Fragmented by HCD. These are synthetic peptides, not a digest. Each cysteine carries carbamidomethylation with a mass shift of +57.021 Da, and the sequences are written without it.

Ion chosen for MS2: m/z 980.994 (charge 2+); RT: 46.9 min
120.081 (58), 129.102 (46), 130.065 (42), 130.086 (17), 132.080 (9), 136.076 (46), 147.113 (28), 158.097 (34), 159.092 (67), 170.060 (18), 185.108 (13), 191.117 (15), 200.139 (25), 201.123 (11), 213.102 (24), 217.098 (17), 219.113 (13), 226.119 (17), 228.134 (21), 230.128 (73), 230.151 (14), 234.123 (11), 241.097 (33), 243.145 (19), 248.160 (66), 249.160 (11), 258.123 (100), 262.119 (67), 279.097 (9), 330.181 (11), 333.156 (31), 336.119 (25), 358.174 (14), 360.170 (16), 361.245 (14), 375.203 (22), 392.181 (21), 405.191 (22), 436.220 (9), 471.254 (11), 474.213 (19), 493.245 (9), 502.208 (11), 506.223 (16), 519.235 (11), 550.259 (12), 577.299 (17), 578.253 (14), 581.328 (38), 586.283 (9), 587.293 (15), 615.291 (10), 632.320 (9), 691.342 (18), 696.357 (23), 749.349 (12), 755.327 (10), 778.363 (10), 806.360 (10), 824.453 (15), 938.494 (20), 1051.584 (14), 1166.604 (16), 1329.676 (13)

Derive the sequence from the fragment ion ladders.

Precursor at m/z 980.994 and 2+, hence neutral mass 1959.973 Da.

y ions, from the C-terminus, starting at water plus a proton (19.018):
y1 147.113: +128.095 = K
y2 248.160: +101.047 = T
y3 361.245: +113.085 = L/I
y5 581.328: +220.083 = a mass that would fit G + Y
y6 696.357: +115.029 = D
y7 824.453: +128.096 = K
y8 938.494: +114.041 = N
y9 1051.584: +113.090 = L/I
y10 1166.604: +115.020 = D
y11 1329.676: +163.072 = Y
Whole peptide (MH+) minus the last y ion: 631.30 = a stretch that the mass alone does not identify

The b ladder begins at 1.007 (a proton) and is read from the N-terminus:
b2 258.123: +257.116 = a mass that would fit A + W, or E + Q
b3 405.191: +147.068 = F
b4 519.235: +114.044 = N
b5 632.320: +113.085 = L/I

Reading, N- to C-terminus: [257.116]FNLYDLNKD[220.083]LTK (unresolved stretches are given as masses). I and L are not distinguished.

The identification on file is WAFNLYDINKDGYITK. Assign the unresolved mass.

WA weighs 257.116, for the gap of 257.116.
GY weighs 220.085, for the gap of 220.083.
The peptide's calculated mass is 1959.973 Da.

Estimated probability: 99%
Marked peaks: 120.081 (imm. F); 129.102 (y1-H2O); 130.086 (y1-NH3); 136.076 (imm. Y); 147.113 (y1); 159.092 (imm. W); 191.117 (int. AF-CO); 200.139 (int. NL-CO); 219.113 (int. AF); 228.134 (int. NL); 230.128 (a2); 230.151 (y2-H2O); 234.123 (int. FN-CO); 243.145 (int. NK); 248.160 (y2); 258.123 (b2); 262.119 (int. FN); 279.097 (int. YD); 333.156 (int. AFN); 336.119 (int. DGY); 358.174 (int. NKD); 361.245 (y3); 375.203 (int. FNL); 392.181 (int. LYD); 405.191 (b3); 471.254 (int. DINK); 502.208 (b4-NH3); 506.223 (int. NLYD); 519.235 (b4); 581.328 (y5); 615.291 (b5-NH3); 632.320 (b5); 696.357 (y6); 778.363 (b6-NH3); 824.453 (y7); 938.494 (y8); 1051.584 (y9); 1166.604 (y10); 1329.676 (y11)